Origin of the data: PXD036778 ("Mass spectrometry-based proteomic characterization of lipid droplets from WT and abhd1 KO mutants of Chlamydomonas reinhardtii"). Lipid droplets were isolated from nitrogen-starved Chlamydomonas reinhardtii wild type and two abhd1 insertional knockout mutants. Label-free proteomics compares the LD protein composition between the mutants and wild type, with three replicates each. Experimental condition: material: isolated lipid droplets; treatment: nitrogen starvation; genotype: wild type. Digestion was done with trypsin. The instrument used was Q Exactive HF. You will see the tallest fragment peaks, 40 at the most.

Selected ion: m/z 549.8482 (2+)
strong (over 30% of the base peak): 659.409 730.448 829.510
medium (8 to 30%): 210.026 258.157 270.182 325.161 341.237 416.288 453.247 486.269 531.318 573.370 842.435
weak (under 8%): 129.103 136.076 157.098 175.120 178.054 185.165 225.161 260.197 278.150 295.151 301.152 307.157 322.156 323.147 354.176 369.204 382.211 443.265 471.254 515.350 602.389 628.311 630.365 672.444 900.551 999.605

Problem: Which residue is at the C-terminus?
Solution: Lysine (K)

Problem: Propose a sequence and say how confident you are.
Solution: VGLVAGSVGVLK [very high]

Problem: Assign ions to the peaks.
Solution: 129.10 -> a2; 157.10 -> b2; 260.20 -> y2; 270.18 -> b3; 301.15 -> internal-GSVG; 416.29 -> y4; 602.39 -> y6; 659.41 -> y7; 730.45 -> y8; 829.51 -> y9

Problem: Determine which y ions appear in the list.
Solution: y2, y4, y6, y7, y8 and y9.